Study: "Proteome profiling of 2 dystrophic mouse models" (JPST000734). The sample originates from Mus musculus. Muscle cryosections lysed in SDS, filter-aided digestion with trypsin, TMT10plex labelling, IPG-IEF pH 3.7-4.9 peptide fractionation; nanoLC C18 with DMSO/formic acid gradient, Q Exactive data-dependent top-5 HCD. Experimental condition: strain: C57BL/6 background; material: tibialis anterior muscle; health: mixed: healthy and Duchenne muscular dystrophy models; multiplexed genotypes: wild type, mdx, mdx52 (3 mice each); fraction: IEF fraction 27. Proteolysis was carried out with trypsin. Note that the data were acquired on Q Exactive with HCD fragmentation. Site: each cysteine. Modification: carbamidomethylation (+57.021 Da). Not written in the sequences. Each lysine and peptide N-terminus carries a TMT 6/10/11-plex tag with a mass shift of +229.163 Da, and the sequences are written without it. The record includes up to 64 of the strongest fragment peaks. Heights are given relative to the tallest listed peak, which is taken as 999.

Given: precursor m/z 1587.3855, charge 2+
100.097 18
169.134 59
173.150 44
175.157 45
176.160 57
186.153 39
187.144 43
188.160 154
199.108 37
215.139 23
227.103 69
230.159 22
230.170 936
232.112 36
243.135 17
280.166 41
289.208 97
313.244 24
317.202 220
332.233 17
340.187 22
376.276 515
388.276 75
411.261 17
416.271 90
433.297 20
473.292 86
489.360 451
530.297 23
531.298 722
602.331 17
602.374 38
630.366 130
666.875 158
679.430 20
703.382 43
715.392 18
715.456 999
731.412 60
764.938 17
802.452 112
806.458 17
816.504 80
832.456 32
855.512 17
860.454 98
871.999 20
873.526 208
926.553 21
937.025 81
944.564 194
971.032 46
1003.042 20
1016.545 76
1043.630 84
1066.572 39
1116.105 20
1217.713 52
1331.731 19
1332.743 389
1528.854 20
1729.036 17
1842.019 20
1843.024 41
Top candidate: SVDVTEKDPVTLECVVAGTPELK (confidence 99%)
Calculated monoisotopic mass: 3172.7510 Da | Backbone bonds with an ion: 18 of 22 | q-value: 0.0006 | Source protein: Titin (Ttn, A2ASS6) | Protein positions: 6037-6059 | Species: Mus musculus | Measured neutral mass: 3172.756 Da | Order not fixed by the main ion series: P9-V10, T11-L12, E13-C14, P20-E21
Fragment annotation:
376.276 → y1
489.360 → y2
715.456 → y4
816.504 → y5
873.526 → y6
944.564 → y7
1043.630 → y8
1842.019 → y15
317.202 → b1
416.271 → b2
531.298 → b3
630.366 → b4
731.412 → b5
860.454 → b6
1217.713 → b7
1332.743 → b8
1528.854 → b10
871.999 → b12++
1016.545 → b14++
855.512 → y6-H2O
926.553 → y7-H2O
806.458 → b11-H2O++
289.208 → a1
388.276 → a2
602.374 → a4
187.144 → internal TL-CO
199.108 → internal TP
215.139 → internal TL
227.103 → internal PE
243.135 → internal LE
340.187 → internal PEL
411.261 → internal PVTL
473.292 → internal KD
602.331 → internal EKD
703.382 → internal TEKD
230.170 → whole tag
1843.024 → y15 isotope